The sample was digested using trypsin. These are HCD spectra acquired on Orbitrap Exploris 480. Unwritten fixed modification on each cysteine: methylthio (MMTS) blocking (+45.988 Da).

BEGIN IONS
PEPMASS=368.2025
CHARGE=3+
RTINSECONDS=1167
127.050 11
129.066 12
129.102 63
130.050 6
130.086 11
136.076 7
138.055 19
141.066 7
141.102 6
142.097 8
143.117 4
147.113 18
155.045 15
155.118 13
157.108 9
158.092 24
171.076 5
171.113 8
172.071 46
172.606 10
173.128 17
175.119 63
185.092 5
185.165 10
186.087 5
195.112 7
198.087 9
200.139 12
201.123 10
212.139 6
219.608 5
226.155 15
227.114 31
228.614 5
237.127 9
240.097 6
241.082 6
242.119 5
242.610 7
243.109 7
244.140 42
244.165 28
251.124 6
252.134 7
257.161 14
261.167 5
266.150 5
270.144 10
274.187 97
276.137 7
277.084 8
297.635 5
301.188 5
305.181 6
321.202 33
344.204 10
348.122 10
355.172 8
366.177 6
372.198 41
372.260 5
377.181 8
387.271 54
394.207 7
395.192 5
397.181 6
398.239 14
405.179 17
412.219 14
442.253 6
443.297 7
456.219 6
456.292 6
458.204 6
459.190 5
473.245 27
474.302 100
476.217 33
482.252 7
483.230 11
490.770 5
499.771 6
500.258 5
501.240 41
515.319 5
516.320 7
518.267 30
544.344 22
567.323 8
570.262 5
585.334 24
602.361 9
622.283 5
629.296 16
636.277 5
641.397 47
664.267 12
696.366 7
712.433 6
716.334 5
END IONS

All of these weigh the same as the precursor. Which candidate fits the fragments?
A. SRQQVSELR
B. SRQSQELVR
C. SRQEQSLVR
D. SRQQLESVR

Selected: C, SRQEQSLVR. Matched b and y ions: 4 for A, 7 for B, 11 for C and 5 for D.

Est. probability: 0.99
Peak identities: y1-18 = 157.108 | y1-17 = 158.092 | int(SL-28) = 173.128 | y1 = 175.119 | int(SL) = 201.123 | b2-17 = 227.114 | b4-18^2 = 242.119 | b4-17^2 = 242.610 | b2 = 244.140 | b4^2 = 251.124 | y2-17 = 257.161 | y2 = 274.187 | a3 = 344.204 | b3-17 = 355.172 | b3 = 372.198 | y3 = 387.271 | y4-18 = 456.292 | a4 = 473.245 | y4 = 474.302 | b4-18 = 483.230 | y8-17^2 = 499.771 | b4 = 501.240 | y5-17 = 585.334 | y5 = 602.361 | b5 = 629.296 | b6 = 716.334
Probably co-isolated: KM[Oxidation]EALGNAPTAKPK, charge 4, m/z 368.70; its peaks: y1 = 147.113 | y2 = 244.165 | b2 = 276.137 | y3 = 372.260 | b3 = 405.179 | y4 = 443.297 | b4 = 476.217 | y5 = 544.344 | y6 = 641.397 | y7 = 712.433